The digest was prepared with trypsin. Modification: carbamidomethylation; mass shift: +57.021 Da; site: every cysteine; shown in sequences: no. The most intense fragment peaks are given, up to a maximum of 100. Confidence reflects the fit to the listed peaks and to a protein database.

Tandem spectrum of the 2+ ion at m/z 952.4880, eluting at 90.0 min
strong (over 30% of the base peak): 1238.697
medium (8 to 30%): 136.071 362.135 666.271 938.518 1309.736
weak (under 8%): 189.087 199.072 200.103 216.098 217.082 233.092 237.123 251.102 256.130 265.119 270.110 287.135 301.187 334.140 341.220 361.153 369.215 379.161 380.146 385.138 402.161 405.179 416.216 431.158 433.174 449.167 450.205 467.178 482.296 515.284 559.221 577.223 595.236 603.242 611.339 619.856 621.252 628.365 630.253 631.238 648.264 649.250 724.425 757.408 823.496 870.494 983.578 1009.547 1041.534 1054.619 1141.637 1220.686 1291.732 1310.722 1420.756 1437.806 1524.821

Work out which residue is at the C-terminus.
K (lysine).

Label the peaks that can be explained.
301.187 y3
416.216 y4
515.284 y5
628.365 y6
757.408 y7
870.494 y8
983.578 y9
1054.619 y10
1141.637 y11
1238.697 y12
619.856 y12++
1309.736 y13
1437.806 y14
1524.821 y15
217.082 b2
380.146 b3
467.178 b4
595.236 b5
666.271 b6
611.339 y6-NH3
1220.686 y12-H2O
1291.732 y13-H2O
1420.756 y14-NH3
199.072 b2-H2O
362.135 b3-H2O
449.167 b4-H2O
577.223 b5-H2O
648.264 b6-H2O
649.250 b6-NH3
189.087 a2
200.103 int. QA
216.098 int. SQ
233.092 int. YS-H2O
237.123 int. TY-CO
251.102 int. YS
256.130 int. APS
265.119 int. TY
270.110 int. DGP
287.135 int. SQA
361.153 int. YSQ-H2O
369.215 int. PSAI
379.161 int. YSQ
482.296 int. PSAIL

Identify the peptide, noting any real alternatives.
DTYSQAPSAILELVDGPK
Certainty: secure

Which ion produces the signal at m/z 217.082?
m/z 217.082 is b2: the first 2 residues (DT), charge 1+.

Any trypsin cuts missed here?
Missed cleavages: none.

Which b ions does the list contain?
b2, b3, b4, b5 and b6.

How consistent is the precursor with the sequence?
The m/z should be 952.4860 in theory, so the error is +2.1 ppm.